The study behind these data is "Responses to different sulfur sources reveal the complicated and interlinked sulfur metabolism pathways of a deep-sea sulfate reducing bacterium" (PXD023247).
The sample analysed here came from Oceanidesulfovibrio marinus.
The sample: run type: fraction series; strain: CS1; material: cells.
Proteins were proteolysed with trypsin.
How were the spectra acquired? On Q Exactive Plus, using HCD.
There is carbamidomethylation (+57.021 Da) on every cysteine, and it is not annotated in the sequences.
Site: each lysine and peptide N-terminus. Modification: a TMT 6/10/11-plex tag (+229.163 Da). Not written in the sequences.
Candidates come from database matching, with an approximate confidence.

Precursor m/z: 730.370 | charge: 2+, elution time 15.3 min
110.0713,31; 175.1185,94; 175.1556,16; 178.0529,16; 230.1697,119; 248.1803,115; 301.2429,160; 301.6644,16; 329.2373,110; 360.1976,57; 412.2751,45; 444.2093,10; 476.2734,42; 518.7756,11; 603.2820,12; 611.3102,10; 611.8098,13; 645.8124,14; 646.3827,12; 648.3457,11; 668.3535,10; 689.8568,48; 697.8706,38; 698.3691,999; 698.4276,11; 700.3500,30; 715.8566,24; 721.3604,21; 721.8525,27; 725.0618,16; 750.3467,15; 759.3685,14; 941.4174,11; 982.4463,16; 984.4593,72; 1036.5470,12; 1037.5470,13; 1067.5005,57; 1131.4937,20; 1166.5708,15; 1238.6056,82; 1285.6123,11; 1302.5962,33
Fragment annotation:
- 175.1185: y1 +R
- 360.1976: y3 +AN
- 603.2820: y5 +NE
- 750.3467: y6 +F
- 444.2093: y7(2+) +H
- 984.4593: y8 +P
- 1131.4937: y9 +M(ox)
- 329.2373: b1 +V
- 476.2734: b2 +M(ox)
- 1285.6123: b9
- 1067.5005: y9-64
- 412.2751: b2-64
- 646.3827: b4-64
- 301.2429: a1
- 698.3691: precursor-64(2+)
- 721.3604: precursor-18(2+)
- 721.8525: precursor-17(2+)
- 110.0713: Imm-H
- 230.1697: whole tag
Plausible peptides:
1. VM(ox)PHFNEANR - 99%
Modified residues: oxidation on M2
Molecular formula: C60[13C]4H99N18[15N]O18S
Theoretical neutral mass: 1458.7241 Da
Explained intensity: 76%
Observed mass: 1458.725 Da